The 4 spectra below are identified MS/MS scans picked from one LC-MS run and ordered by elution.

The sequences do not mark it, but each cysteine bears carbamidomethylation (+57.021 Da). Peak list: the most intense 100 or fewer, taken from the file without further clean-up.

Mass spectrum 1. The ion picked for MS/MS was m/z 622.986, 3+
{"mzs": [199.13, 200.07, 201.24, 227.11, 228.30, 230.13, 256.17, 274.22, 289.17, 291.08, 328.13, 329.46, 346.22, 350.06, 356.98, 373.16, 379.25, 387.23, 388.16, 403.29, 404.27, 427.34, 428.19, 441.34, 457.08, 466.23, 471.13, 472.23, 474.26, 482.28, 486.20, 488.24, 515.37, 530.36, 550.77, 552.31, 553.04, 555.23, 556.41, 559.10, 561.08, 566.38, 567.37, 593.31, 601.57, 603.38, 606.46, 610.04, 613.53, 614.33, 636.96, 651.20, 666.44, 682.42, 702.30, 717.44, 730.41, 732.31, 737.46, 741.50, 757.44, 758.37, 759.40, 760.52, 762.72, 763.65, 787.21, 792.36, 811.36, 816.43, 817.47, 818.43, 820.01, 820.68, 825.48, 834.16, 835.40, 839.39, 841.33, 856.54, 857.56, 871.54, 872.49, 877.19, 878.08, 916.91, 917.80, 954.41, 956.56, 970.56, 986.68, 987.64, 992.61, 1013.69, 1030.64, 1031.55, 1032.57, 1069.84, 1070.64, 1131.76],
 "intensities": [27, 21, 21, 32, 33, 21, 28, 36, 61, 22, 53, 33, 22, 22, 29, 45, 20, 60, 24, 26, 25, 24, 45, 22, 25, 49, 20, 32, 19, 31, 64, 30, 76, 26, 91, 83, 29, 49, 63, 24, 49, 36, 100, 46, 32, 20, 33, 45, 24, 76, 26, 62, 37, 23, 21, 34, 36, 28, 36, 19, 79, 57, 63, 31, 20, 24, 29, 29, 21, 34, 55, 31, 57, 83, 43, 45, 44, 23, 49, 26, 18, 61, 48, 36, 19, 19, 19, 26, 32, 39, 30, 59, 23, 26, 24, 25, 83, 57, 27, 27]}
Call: LSPALPHDLDAAVTSGM[Oxidation]R
Posterior probability: 90%
Other possibilities: n/a
Chemical formula: C79H131N23O27S
Monoisotopic mass: 1865.9305 Da
Species: Cutibacterium granulosum
Assigned peaks: 379.25 (y3+), 466.23 (y4+), 482.28 (b5+), 530.36 (b10++), 567.37 (y5+), 601.57 (b12++), 651.20 (b13++), 666.44 (y6+), 737.46 (y7+), 834.16 (y16++)

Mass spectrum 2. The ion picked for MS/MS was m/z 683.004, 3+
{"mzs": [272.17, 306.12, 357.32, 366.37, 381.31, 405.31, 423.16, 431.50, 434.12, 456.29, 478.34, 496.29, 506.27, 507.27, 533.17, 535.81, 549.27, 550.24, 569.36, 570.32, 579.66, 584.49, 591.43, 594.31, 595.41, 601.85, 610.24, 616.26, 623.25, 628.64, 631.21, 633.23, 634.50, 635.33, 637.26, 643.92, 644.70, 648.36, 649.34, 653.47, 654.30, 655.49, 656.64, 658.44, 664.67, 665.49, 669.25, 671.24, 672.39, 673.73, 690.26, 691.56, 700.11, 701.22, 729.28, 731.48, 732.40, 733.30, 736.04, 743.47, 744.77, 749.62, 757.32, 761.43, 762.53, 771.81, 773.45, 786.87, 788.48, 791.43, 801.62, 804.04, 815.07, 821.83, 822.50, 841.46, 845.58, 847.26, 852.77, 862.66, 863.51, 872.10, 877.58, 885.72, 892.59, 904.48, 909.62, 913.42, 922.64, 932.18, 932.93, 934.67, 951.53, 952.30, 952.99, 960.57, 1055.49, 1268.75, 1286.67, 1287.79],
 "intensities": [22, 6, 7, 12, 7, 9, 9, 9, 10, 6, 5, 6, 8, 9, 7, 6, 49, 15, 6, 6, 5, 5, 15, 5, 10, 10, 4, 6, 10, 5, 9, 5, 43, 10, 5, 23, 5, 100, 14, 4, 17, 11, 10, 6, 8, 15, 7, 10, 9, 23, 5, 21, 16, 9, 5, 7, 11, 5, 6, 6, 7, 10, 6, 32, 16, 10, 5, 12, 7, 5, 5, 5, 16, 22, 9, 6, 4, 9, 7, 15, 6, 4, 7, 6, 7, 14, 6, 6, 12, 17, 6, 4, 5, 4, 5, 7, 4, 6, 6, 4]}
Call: SGTTVLMATHDATIVDQMR
Posterior probability: 99%
Other possibilities: n/a
Chemical formula: C84H143N25O30S2
Monoisotopic mass: 2045.9874 Da
Species: Cutibacterium granulosum
Assigned peaks: 306.12 (y2+), 434.12 (y3+), 549.27 (y4+), 550.24 (y4+ iso1), 643.92 (y11++ or b13++), 648.36 (y5+), 649.34 (y5+ iso1), 654.30 (y18+++), 691.56 (b14-H2O++), 761.43 (y6+ or b8+), 801.62 (y14++)

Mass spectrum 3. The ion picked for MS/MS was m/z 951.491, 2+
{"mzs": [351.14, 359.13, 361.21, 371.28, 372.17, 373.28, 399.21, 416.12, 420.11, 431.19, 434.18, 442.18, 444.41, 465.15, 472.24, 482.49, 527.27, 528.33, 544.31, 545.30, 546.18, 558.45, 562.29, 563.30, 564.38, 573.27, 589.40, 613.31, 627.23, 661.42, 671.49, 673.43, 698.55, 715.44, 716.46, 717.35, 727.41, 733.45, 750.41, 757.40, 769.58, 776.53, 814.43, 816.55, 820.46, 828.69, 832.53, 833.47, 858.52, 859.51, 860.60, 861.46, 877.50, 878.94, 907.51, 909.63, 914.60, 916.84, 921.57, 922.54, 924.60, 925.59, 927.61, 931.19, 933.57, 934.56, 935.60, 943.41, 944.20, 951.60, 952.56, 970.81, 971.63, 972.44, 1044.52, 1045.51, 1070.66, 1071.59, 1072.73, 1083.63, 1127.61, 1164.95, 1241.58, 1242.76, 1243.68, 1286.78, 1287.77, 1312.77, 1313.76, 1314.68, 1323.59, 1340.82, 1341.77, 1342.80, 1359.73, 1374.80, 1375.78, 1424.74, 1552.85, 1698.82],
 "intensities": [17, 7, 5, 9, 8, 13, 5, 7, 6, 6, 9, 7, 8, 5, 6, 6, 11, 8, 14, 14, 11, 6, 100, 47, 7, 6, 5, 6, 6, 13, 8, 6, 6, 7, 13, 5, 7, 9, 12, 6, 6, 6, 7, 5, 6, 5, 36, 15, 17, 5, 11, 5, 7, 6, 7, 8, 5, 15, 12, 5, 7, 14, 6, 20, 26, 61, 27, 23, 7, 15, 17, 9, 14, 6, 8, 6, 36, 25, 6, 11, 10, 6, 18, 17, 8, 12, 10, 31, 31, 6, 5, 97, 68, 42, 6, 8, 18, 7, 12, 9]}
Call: WASRPEMLVGNVPNFGK
Posterior probability: 99%
Other possibilities: n/a
Chemical formula: C86H132N24O23S
Monoisotopic mass: 1900.9618 Da
Species: Cutibacterium granulosum
Assigned peaks: 351.14 (y3+), 465.15 (y4+), 544.31 (y5-H2O+), 545.30 (y5-NH3+), 562.29 (y5+), 563.30 (y5+ iso1), 661.42 (y6+), 727.41 (b6+), 757.40 (y7-H2O+), 832.53 (y8+), 833.47 (y8+ iso1), 858.52 (b7+), 859.51 (b7+ iso1), 914.60 (y9-NH3+), 971.63 (b8+), 972.44 (b8+ iso1), 1044.52 (y10+), 1045.51 (y10+ iso1), 1070.66 (b9+), 1071.59 (b9+ iso1), 1127.61 (b10+), 1241.58 (b11+), 1242.76 (b11+ iso1), 1286.78 (y12-H2O+), 1287.77 (y12-H2O+ iso1), 1323.59 (b12-NH3+), 1340.82 (b12+), 1341.77 (b12+ iso1), 1698.82 (b15+)

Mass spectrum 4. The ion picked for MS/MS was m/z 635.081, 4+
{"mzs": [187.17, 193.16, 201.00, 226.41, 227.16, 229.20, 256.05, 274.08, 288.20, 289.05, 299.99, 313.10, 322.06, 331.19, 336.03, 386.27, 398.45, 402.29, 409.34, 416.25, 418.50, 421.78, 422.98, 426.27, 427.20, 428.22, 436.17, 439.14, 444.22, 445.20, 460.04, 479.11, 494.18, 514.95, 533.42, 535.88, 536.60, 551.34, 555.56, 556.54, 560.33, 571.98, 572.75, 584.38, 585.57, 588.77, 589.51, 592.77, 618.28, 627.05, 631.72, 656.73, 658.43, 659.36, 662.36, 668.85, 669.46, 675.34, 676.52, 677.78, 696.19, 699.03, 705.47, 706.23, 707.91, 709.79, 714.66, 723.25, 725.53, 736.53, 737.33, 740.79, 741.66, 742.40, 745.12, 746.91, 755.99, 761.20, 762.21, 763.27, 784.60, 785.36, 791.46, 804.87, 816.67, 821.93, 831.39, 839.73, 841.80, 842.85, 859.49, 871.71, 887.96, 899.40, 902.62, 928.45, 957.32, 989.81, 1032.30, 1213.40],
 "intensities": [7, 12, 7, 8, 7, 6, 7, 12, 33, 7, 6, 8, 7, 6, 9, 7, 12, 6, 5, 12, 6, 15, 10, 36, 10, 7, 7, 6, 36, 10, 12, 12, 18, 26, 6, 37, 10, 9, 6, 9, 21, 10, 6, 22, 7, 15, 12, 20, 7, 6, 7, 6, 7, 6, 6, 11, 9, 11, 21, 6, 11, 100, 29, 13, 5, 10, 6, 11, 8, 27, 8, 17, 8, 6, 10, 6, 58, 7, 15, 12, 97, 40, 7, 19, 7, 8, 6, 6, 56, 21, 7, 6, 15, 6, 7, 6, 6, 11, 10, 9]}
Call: DASGLAQVVIRDEILDSSGAHDLR
Posterior probability: 99%
Other possibilities: n/a
Chemical formula: C106H177N33O39
Monoisotopic mass: 2536.2881 Da
Species: Cutibacterium granulosum
Assigned peaks: 187.17 (b2+), 256.05 (b3-H2O+), 274.08 (b3+), 288.20 (y2+), 313.10 (b4-H2O+), 331.19 (b4+), 416.25 (a5+), 426.27 (b5-H2O+), 427.20 (b5-H2O+ iso1), 444.22 (b5+), 445.20 (b5+ iso1), 535.88 (y10++), 675.34 (y18+++), 699.03 (y19+++), 705.47 (y13-H2O++), 736.53 (y20+++), 742.40 (b8+), 784.60 (y22+++), 957.32 (y9+)

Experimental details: The biological source of the sample is Cutibacterium granulosum DSM 20700. Digested with trypsin. The peptide ions were fragmented by CID; the mass spectrometer was Orbitrap Fusion Lumos. Low-resolution MS/MS; allow 0.5 m/z on fragment masses.